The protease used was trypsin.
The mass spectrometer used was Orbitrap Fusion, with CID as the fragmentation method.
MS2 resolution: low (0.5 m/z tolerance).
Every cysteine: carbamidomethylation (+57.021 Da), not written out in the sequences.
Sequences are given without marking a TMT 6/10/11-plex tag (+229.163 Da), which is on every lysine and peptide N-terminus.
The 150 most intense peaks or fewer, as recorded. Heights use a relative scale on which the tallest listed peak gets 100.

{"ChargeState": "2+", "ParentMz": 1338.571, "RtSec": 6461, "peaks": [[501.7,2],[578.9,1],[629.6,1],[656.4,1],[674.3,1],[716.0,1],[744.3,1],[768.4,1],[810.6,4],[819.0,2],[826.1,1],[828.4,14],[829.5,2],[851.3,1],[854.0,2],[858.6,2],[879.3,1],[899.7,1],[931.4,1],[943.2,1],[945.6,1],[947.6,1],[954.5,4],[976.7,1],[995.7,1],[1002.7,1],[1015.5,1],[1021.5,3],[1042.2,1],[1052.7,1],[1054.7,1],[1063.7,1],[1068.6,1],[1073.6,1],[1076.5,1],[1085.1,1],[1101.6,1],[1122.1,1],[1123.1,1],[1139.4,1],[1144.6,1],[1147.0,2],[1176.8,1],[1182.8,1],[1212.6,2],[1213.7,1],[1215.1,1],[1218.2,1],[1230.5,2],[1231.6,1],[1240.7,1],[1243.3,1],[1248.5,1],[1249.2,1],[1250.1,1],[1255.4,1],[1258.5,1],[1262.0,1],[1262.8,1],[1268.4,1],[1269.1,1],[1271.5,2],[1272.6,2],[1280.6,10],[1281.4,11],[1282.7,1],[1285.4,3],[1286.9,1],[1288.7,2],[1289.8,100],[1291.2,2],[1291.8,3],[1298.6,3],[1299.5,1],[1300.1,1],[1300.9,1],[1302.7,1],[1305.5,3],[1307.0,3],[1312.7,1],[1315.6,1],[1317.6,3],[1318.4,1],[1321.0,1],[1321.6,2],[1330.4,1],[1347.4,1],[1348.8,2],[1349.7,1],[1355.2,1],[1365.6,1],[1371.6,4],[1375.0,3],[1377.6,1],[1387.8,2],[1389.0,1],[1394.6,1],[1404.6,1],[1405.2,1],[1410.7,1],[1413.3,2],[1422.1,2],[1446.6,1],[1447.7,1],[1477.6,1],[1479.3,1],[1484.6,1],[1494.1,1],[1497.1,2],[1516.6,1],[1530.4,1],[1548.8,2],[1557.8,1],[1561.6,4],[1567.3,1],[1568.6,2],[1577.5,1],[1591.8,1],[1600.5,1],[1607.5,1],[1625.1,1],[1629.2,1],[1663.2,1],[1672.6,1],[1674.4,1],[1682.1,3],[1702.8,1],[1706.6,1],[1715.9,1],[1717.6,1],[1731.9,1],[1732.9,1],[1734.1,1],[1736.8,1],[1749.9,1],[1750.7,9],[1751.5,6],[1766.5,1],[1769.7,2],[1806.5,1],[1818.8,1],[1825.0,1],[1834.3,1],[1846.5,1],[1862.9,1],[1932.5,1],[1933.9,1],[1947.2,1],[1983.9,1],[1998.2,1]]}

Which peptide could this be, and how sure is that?
AEAENNSGVESSGYGS(+79.97)PGPTWDR (prob. 0.99)

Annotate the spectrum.
1289.8 precursor-H3PO4 2+, 828.4 y7, 1750.7 b16-H3PO4, 954.5 y9-H3PO4, 1317.6 b11, 1230.5 b10, 829.5 y7 M+1, 1318.4 b11 M+1, 1231.6 b10 M+1

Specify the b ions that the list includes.
b10 and b11.

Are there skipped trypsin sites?
Zero.